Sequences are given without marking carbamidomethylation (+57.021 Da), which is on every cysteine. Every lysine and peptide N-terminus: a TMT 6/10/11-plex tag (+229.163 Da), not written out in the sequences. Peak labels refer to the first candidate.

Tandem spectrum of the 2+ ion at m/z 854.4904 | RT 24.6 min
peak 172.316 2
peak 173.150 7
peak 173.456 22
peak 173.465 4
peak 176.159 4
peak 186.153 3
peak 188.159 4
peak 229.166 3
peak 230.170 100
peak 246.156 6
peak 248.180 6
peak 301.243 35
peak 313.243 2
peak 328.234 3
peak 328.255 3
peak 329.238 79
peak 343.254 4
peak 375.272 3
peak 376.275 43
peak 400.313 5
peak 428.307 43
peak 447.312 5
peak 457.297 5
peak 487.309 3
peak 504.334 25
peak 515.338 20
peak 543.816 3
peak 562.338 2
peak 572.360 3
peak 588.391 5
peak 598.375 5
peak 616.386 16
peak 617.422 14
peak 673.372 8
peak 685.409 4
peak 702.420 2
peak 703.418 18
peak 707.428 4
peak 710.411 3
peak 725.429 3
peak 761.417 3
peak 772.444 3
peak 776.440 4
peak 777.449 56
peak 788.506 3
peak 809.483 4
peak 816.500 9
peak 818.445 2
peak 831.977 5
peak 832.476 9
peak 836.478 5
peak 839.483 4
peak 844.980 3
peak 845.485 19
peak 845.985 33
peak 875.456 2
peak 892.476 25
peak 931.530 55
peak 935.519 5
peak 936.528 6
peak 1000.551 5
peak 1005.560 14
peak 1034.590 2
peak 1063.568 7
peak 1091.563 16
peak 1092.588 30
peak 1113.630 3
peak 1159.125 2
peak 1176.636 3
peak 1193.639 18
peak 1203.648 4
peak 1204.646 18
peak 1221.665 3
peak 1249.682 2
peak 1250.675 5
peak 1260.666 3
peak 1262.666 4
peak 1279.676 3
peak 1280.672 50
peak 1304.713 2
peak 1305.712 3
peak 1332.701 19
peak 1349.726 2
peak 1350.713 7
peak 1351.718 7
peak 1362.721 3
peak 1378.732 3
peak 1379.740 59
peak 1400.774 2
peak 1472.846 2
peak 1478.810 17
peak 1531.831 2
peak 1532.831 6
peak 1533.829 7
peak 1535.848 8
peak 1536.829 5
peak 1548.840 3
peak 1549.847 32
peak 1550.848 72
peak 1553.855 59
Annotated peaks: y1 = 376.275 | y2 = 504.334 | y3 = 617.422 | y4 = 777.449 | y5 = 892.476 | y6 = 1005.560 | y7 = 1092.588 | y8 = 1193.639 | y9 = 1280.672 | y10 = 1379.740 | b1 = 329.238 | b2 = 428.307 | b3 = 515.338 | b4 = 616.386 | b5 = 703.418 | b6 = 816.500 | b7 = 931.530 | b8 = 1091.563 | b9 = 1204.646 | b10 = 1332.701 | y2-NH3 = 487.309 | y5-NH3 = 875.456 | y9-H2O = 1262.666 | y10-NH3 = 1362.721 | b4-H2O = 598.375 | b5-H2O = 685.409 | a1 = 301.243 | a2 = 400.313 | a4 = 588.391 | a6 = 788.506 | a8 = 1063.568 | a10 = 1304.713 | parent-H2O^2 = 845.485 | tag ion = 230.170 | parent-H2O^2 iso1 = 845.985 | a10 iso1 = 1305.712
ID: VVSTSLDCLQK
Reliability: firm, 99%
Calculated mass: 1706.9643 Da; Precursor error: +1.2 ppm; Matched intensity: 66%; Bonds covered: 10 of 10; Source protein: Brefeldin A-inhibited guanine nucleotide-exchange protein 2 (ARFGEF2, Q9Y6D5); Observed mass: 1706.966 Da; Residues whose order the peaks leave open: none

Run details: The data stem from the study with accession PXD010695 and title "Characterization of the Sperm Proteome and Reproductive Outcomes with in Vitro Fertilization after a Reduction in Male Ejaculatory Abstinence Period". Sample species: Homo sapiens. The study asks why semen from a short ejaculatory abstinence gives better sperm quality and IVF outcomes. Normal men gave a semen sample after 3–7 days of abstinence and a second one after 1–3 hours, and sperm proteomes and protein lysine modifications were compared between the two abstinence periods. Recorded for this sample: material: sperm from semen; clinical group: normal. The peptides result from digestion with trypsin. Tandem mass spectra were obtained on Orbitrap Fusion by means of HCD fragmentation.